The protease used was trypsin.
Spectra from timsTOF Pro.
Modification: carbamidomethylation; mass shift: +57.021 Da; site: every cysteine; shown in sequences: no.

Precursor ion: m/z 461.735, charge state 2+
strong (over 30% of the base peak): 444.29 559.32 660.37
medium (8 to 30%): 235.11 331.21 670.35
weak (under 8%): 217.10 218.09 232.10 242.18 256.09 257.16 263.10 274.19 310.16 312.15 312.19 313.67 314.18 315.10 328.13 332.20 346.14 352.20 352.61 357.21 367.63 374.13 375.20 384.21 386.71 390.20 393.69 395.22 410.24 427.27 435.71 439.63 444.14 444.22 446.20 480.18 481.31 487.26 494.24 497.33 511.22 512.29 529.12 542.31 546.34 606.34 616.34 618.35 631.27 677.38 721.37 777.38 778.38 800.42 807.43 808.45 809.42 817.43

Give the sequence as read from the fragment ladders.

For the precursor at m/z 461.735 in charge state 2+, the neutral mass is 921.455 Da.

y ions, from the C-terminus, starting at water plus a proton (19.018):
y2 274.19: +255.17 = maybe R + V; order not shown
y3 331.21: +57.02 = G
y4 444.29: +113.08 = L/I
y5 559.32: +115.03 = D
y6 660.37: +101.05 = T
y7 807.43: +147.06 = F
Last y ion to whole peptide (MH+): 115.03 = D

Sequence with mass gaps: DFTDLG[gap 255.17]. Each L may be isoleucine.

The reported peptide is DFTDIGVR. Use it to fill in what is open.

VR weighs 255.170, for the gap of 255.17.
Whole peptide: calculated 921.456 Da, measured 921.455.

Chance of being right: 0.99
Annotation: a2 = 235.11 | y2-NH3 = 257.16 | b2 = 263.10 | y2 = 274.19 | y3-NH3 = 314.18 | y3 = 331.21 | b3-H2O = 346.14 | y7-H2O 2+ = 395.22 | y4-NH3 = 427.27 | y4 = 444.29 | y5 = 559.32 | b6-H2O = 631.27 | y6 = 660.37 | y7 = 807.43